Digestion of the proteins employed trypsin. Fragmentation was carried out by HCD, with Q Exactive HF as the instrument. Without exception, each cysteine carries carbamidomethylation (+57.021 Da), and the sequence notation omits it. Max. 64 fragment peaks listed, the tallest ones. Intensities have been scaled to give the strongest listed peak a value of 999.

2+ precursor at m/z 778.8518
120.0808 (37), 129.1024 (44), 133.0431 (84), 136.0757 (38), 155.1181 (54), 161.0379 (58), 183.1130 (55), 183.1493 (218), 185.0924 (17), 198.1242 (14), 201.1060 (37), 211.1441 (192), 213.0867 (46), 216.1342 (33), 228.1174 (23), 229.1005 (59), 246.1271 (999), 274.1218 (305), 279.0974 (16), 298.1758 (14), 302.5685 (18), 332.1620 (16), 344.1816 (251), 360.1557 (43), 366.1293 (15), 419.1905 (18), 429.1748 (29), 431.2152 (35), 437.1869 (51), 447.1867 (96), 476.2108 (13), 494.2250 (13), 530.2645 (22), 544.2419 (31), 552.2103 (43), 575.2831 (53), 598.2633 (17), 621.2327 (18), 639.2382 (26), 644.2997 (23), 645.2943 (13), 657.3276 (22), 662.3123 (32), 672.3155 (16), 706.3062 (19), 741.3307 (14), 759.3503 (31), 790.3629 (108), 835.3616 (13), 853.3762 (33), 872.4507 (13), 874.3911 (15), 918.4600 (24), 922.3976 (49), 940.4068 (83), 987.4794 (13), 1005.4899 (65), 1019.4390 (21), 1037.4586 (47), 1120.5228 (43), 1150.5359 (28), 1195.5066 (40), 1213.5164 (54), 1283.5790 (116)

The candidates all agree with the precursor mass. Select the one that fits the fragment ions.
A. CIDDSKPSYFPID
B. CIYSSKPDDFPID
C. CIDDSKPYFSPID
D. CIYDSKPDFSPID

(D)
Per candidate, the matched b and y ions number 6 for A, 7 for B, 7 for C and 12 for D.

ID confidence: 99%
Labelled peaks:
120.0808 imm. F
133.0431 a1
136.0757 imm. Y
183.1493 internal PI-CO
185.0924 internal SP
198.1242 internal SK-H2O
211.1441 internal PI
213.0867 internal PD
216.1342 internal SK
246.1271 a2
274.1218 b2
279.0974 internal YD
298.1758 internal SPI
332.1620 internal FSP
344.1816 y3
360.1557 internal PDF
366.1293 internal YDS
431.2152 y4
437.1869 b3
447.1867 internal PDFS
494.2250 internal YDSK
544.2419 internal PDFSP
552.2103 b4
598.2633 b10-H2O²⁺
621.2327 b5-H2O
639.2382 b5
657.3276 internal PDFSPI
790.3629 y7
918.4600 y8
987.4794 y9-H2O
1005.4899 y9
1120.5228 y10
1195.5066 b10-H2O
1213.5164 b10
1283.5790 y11